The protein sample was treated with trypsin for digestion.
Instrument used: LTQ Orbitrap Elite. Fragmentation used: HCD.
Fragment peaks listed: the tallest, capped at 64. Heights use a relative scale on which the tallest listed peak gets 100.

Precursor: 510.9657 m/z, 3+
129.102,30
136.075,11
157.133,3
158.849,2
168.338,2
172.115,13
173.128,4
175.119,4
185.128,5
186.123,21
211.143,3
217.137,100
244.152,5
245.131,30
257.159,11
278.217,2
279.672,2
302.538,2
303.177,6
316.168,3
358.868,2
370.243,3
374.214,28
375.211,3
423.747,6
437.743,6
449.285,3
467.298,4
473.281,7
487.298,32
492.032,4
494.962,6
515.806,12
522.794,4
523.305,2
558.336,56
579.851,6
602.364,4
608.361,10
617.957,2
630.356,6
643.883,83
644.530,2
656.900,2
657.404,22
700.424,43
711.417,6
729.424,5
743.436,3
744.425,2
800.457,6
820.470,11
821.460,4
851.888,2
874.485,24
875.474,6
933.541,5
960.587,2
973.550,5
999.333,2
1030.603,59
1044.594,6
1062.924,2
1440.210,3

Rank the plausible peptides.
MLAGKPLYVALAQR, probability 0.99

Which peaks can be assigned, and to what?
Imm-Y at 136.075; internal LA-CO at 157.133; y1 at 175.119; internal LA at 185.128; internal GK at 186.123; internal PL at 211.143; a2 at 217.137; y4^2 at 244.152; b2 at 245.131; internal AGK at 257.159; y5^2 at 279.672; y2 at 303.177; b3 at 316.168; internal LAGK at 370.243; y3 at 374.214; b8^2 at 437.743; y4 at 487.298; y9^2 at 515.806; b10^2 at 522.794; y5 at 558.336; y10^2 at 579.851; y11^2 at 608.361; y12^2 at 643.883; y6 at 657.404; y13^2 at 700.424; b7 at 711.417; y7 at 820.470; b8 at 874.485; y8 at 933.541; b9 at 973.550; y9 at 1030.603; b10 at 1044.594